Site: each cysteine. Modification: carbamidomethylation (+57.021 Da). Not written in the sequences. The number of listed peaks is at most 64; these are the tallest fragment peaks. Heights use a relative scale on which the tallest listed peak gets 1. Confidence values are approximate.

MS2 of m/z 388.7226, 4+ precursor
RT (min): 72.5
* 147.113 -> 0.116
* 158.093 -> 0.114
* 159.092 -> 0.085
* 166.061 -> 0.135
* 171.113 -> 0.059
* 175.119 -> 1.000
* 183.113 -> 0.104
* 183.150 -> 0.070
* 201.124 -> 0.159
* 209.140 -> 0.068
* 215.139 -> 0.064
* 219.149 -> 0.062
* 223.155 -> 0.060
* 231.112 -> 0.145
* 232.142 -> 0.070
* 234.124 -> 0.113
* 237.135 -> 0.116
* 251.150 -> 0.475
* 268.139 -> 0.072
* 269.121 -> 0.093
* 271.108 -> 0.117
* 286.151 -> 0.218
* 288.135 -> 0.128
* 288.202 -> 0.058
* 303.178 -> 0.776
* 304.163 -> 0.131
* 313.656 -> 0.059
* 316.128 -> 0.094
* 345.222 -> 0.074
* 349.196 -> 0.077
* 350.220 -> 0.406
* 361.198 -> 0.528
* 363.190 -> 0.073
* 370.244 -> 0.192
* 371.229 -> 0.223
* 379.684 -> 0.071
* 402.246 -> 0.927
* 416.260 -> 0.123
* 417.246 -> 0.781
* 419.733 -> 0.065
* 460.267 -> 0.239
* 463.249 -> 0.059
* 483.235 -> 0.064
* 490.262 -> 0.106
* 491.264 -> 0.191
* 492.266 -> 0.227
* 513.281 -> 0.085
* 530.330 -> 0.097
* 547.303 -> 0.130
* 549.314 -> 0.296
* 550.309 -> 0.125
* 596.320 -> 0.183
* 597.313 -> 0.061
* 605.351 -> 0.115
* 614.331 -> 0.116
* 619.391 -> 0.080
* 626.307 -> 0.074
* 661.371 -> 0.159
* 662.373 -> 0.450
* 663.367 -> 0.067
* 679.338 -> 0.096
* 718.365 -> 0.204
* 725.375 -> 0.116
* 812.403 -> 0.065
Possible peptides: {"KHNM[+15.9949]VVISPILER": 0.99}
Chemical formula: C68H118N20O19S; Theoretical neutral mass: 1550.8603 Da; Error: +0.7 ppm; Intensity explained: 24%; Cleavages seen: 8 of 12; Protein: Beta-ureidopropionase (Upb1, Q03248); Measured neutral mass: 1550.861 Da
Peak labels: 175.119 [y1], 304.163 [y2], 417.246 [y3], 530.330 [y4], 626.307 [b5], 313.656 [b5^2], 725.375 [b6], 363.190 [b6^2], 419.733 [b7^2], 463.249 [b8^2], 158.093 [y1-NH3], 286.151 [y2-H2O], 349.196 [y6-NH3^2]

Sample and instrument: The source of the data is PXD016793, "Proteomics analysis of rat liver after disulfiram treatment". The sample comes from Rattus norvegicus. Recorded for this sample: strain: Sprague-Dawley; material: liver; treatment: disulfiram; dose: 100 mg/kg body weight; medium: standard diet; time: 12 weeks. Digest: trypsin. The peptide ions were fragmented by HCD; the mass spectrometer was Q Exactive.